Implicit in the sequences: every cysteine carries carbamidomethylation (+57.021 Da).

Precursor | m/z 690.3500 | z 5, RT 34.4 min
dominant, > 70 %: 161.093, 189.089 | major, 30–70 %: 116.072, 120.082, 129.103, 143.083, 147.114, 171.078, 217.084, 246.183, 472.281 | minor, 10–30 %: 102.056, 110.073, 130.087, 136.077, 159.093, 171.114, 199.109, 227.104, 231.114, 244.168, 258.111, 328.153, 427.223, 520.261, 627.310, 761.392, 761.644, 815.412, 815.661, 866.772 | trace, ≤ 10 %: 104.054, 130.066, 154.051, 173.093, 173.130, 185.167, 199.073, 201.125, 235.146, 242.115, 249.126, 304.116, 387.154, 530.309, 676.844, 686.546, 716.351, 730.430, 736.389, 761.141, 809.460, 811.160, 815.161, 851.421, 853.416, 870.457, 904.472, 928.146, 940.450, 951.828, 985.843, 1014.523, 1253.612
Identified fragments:
- 472.28: y4+
- 147.11: y1+
- 246.18: y2+
- 129.10: y1-H2O+
- 130.09: y1-NH3+
- 102.06: imm(E)
- 110.07: imm(H)
- 328.15: int TPE
- 427.22: int TPEV
- 520.26: y9++
- 627.31: y11++
- 676.84: y12++
- 940.45: y8+
- 716.35: y6+
- 1253.61: y11+
- 104.05: imm(M)
- 853.42: y7+
Sequence: [Acetyl]-PKPKDTLMISRTPEVTCVVVDVSHEDPEVK [90%]
Mods: acetylation on the N-terminus
Elemental formula: C149H247N39O50S2
Precursor mass error: -8.4 ppm
Cleavages seen: 9 of 29
Measured neutral mass: 3446.714 Da
Stretches of unproven order: P1-V18, V20-D21, E25-D26, P27-E28

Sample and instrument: Organism: Homo sapiens. Sample details: material: blood plasma; clinical group: obesity; extract: undepleted plasma digest. Fragmentation technique: HCD.